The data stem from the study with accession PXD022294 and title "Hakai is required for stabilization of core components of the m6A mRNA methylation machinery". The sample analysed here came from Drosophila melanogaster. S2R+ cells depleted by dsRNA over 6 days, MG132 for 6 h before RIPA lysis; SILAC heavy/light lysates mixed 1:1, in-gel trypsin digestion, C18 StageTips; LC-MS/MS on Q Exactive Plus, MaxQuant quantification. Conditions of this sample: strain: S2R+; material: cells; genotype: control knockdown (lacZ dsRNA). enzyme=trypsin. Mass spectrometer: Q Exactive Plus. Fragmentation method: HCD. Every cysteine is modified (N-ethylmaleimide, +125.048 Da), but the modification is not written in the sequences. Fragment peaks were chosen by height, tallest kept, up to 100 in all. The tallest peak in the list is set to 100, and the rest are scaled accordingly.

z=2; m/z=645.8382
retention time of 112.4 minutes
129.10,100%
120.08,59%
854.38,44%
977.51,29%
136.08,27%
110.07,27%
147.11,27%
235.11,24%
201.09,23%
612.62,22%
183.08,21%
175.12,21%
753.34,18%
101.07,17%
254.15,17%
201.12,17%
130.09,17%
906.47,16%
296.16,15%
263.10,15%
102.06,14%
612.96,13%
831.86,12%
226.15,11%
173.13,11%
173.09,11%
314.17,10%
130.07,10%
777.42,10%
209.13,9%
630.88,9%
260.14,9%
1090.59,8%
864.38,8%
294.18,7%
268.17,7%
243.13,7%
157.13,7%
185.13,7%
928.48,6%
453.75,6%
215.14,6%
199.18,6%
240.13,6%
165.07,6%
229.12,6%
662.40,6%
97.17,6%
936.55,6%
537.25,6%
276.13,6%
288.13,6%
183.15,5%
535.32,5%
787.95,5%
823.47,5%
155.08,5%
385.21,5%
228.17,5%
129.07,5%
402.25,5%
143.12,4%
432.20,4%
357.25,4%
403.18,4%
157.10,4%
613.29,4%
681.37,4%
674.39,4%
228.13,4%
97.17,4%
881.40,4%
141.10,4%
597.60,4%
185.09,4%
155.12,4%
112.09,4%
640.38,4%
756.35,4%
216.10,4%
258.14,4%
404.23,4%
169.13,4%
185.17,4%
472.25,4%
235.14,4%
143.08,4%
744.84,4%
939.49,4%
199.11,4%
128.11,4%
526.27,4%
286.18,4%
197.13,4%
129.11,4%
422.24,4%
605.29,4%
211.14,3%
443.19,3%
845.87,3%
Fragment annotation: y1 +K 147.11 | y2 +F 294.18 | y3 +Q 422.24 | y4 +I 535.32 | y6 +NQ 777.42 | y7 +E 906.47 | y8 +A 977.51 | y9 +I 1090.59 | b2 +(+42.01)-AS 201.09 | b3 +I 314.17 | b4 +A 385.21 | b7 +ENQ 756.35 | y1-18 129.10 | y1-17 130.09 | y3-18 404.23 | b2-18 183.08 | b3-18 296.16 | a2 173.09 | a3 286.18 | AENQ internal 443.19 | Imm-Q 101.07 | Imm-E 102.06 | Imm-F 120.08
Rank 1: (+42.01)-ASIAENQIQFK
Probability correct: 80%
Also possible: none of these (20%)